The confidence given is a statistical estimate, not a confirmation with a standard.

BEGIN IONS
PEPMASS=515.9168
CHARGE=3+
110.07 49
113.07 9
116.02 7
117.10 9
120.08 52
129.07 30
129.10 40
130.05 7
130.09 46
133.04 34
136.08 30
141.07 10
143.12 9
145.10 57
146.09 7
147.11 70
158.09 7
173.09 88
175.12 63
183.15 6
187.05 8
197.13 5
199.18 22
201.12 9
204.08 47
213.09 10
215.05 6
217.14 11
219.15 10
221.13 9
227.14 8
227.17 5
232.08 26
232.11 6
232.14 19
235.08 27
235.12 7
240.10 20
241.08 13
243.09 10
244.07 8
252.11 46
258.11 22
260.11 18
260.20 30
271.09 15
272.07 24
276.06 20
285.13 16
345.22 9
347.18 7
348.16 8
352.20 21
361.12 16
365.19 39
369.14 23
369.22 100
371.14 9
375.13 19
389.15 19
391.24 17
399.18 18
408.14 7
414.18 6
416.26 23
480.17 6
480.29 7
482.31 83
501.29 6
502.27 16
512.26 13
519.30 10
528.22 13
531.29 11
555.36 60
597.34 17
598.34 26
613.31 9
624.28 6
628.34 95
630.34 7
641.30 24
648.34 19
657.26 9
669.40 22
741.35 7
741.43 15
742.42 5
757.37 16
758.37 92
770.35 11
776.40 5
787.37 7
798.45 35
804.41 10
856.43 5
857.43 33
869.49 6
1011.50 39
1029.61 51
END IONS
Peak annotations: 147.11 y1 | 120.08 imm. F | 110.07 imm. H | 130.09 y1-NH3 | 129.10 y1-H2O | 365.19 b3 | 260.20 y2 | 641.30 b5 | 648.34 y5 | 391.24 y3 | 502.27 y4-NH3 | 512.26 b4 | 770.35 b6 | 519.30 y4 | 613.31 a5 | 348.16 b3-NH3 | 347.18 b3-H2O | 624.28 b5-NH3 | 501.29 y4-H2O | 776.40 y6
Candidate: INHFEEQEQMIK (very high)
Modified residues: none; Theoretical neutral mass: 1544.7293 Da; Mass error: -0.5 ppm; Intensity explained: 21%; Bonds covered: 9 of 11; Protein's organism: Spodoptera frugiperda; Measured neutral mass: 1544.729 Da; Residues whose order the peaks leave open: I1-H3

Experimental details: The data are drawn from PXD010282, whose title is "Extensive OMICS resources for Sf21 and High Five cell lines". Species listed for the study: Spodoptera frugiperda and Trichoplusia ni. Experimental condition: strain: Sf21; material: cells; extract: tryptic peptides, high pH reversed-phase prefractionated; method: MaxQuant Andromeda peak list, HCD FTMS. The digestion used trypsin. Where isotope peaks gave a fragment's charge, it was converted to its singly charged m/z.